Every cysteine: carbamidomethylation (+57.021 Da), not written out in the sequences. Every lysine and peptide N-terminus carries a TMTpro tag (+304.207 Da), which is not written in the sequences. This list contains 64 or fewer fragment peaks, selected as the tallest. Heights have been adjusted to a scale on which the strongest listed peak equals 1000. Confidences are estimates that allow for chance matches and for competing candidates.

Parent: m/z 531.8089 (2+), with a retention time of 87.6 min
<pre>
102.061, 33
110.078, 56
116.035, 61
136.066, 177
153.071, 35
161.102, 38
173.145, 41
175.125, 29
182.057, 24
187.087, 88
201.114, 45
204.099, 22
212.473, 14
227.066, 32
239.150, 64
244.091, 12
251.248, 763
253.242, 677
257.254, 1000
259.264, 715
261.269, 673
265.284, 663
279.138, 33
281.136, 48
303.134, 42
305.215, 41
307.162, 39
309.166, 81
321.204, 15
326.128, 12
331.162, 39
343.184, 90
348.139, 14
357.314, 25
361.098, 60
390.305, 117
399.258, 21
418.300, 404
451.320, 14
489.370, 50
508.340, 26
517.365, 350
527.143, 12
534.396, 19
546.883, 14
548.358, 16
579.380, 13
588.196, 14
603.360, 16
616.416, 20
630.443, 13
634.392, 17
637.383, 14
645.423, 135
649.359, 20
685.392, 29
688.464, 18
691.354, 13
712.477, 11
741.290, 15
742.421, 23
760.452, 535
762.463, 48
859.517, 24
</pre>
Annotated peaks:
204.099: y2
418.300: b1
517.365: b2
645.423: b3
760.452: b4
859.517: b5
116.035: y1-NH3
390.305: a1
489.370: a2
305.215: cleaved tag
Ranking:
  LVQDVAN, probable
Monoisotopic mass: 1061.6042 Da
Mass error: -0.9 ppm
Cleavages seen: 5 of 6
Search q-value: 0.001

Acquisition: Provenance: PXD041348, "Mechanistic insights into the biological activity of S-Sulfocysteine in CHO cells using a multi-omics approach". Organism of origin: Cricetulus griseus. Sample conditions: run type: fraction series; strain: CHO-K1 GS; material: cells; extract: tryptic peptides, high pH reversed-phase fraction; fraction: fraction 1. Protease used: trypsin. What were the spectra measured on? timsTOF Pro.